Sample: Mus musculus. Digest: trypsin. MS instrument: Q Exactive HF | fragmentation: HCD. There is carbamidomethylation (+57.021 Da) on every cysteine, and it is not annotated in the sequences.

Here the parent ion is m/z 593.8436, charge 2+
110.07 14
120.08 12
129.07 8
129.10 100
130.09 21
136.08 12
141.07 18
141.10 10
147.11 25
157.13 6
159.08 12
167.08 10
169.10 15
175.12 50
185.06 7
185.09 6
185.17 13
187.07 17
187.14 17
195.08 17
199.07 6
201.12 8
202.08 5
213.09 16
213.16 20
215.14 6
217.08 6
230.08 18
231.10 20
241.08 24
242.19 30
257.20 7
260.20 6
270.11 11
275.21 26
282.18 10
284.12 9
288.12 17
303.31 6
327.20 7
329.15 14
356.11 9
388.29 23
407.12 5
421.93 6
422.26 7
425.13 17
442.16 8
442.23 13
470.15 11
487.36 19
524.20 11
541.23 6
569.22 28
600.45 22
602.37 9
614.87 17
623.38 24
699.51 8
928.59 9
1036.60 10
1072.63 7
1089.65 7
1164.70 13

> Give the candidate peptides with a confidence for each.
EEDNVLVLKK (0.90)

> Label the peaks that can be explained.
* 129.10 = y1-H2O
* 130.09 = y1-NH3
* 147.11 = y1
* 231.10 = a2
* 241.08 = b2-H2O
* 257.20 = y2-H2O
* 275.21 = y2
* 327.20 = internal NVL
* 329.15 = internal DNV
* 356.11 = b3-H2O
* 388.29 = y3
* 442.23 = internal DNVL
* 470.15 = b4-H2O
* 487.36 = y4
* 569.22 = b5-H2O
* 600.45 = y5
* 699.51 = y6
* 928.59 = y8